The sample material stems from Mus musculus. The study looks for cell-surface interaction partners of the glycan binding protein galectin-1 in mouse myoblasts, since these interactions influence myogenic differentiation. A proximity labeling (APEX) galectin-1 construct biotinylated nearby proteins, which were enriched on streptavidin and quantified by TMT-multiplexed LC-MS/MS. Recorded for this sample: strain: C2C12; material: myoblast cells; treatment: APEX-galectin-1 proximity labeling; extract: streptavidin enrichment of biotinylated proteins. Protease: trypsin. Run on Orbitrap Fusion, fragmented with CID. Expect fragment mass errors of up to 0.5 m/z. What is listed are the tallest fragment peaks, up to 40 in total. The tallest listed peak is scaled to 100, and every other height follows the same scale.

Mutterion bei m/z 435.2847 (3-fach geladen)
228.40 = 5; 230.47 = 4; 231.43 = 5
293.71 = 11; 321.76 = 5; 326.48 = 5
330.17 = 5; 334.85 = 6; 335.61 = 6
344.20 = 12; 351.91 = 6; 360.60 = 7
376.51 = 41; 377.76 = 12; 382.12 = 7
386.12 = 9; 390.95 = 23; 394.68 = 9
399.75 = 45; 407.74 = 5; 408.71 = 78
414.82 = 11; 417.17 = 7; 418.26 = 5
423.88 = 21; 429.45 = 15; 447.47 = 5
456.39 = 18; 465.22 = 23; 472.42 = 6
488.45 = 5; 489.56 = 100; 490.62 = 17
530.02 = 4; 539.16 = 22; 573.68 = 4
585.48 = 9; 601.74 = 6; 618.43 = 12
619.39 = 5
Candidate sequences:
#1 LNK[TMT6plex]TELK[TMT6plex] (0.75)
Measured neutral mass: 1302.832 Da
Fragment assignments: 228.40 [b2], 344.20 [b4^2], 376.51 [y1], 408.71 [b5^2], 429.45 [parent-H2O^3], 465.22 [b6^2], 489.56 [y2], 490.62 [y2 iso1], 539.16 [y5^2], 585.48 [b3], 618.43 [y3], 619.39 [y3 iso1]